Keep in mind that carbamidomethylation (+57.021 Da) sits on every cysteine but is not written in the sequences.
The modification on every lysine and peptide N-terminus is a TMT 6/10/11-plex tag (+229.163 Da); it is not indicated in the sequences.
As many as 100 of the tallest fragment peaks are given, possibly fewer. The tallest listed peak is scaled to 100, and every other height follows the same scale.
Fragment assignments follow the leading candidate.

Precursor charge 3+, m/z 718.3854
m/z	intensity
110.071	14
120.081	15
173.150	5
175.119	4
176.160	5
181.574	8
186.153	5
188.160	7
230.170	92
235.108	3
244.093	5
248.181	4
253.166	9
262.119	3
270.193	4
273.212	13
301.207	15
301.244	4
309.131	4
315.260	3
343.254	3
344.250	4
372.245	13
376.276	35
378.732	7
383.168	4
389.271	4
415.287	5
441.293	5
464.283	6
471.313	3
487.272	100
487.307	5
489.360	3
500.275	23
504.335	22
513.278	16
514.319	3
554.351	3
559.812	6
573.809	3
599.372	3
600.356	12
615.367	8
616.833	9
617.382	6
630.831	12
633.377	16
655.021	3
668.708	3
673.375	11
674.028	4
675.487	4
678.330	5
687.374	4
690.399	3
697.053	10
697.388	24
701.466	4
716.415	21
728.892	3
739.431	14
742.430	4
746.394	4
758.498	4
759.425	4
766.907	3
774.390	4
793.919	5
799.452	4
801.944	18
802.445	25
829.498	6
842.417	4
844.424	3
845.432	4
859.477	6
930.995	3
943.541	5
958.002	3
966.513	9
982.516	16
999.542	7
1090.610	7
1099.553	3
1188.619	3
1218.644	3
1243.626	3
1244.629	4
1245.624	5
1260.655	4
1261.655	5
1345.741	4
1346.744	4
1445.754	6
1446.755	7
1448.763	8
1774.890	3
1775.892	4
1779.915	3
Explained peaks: 376.28 -> y1, 504.34 -> y2, 633.38 -> y3, 301.21 -> b1, 372.25 -> b2, 487.27 -> b3, 600.36 -> b4, 378.73 -> b5++, 999.54 -> b7, 500.28 -> b7++, 573.81 -> b8++, 1260.66 -> b9, 630.83 -> b9++, 687.37 -> b10++, 487.31 -> y2-NH3, 615.37 -> y3-H2O, 716.42 -> y4-CH4SO, 829.50 -> y5-CH4SO, 943.54 -> y6-CH4SO, 1090.61 -> y7-CH4SO, 739.43 -> b5-NH3, 982.52 -> b7-NH3, 1243.63 -> b9-NH3, 273.21 -> a1, 344.25 -> a2, 697.05 -> precursor-CH4SO+++, 513.28 -> internal DLRQ, 120.08 -> immonium F, 230.17 -> cleaved tag, 697.39 -> precursor-CH4SO+++ iso1, 1244.63 -> b9-NH3 iso1, 1245.62 -> b9-NH3 iso2, 1261.66 -> b9 iso1
Suggested sequence: AADLRQDFNLM[+15.9949]EQK 0.99
Theoretical neutral mass: 2152.1352 Da; Intensity explained: 61%; Protein's organism: Mus musculus; Neutral mass: 2152.134 Da; Order not shown by the fragments: Q6-D7

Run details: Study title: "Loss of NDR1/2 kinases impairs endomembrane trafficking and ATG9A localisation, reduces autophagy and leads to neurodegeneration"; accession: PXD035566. The sample derives from Mus musculus. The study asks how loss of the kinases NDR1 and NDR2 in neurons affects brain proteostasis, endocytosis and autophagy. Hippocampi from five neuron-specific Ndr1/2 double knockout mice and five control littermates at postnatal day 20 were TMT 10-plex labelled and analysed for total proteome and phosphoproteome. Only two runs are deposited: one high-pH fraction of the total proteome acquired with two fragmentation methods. Experimental condition: strain: C57BL/6J background; material: hippocampus; time: postnatal day 20; extract: total proteome (phospho-enrichment flow-through), high-pH reversed-phase fraction; tmt mix: 5 control and 5 Ndr1/2 double knockout hippocampi; fraction: high-pH fraction 4. The protein sample was treated with trypsin for digestion. Note that the data were acquired on Orbitrap Eclipse with HCD fragmentation.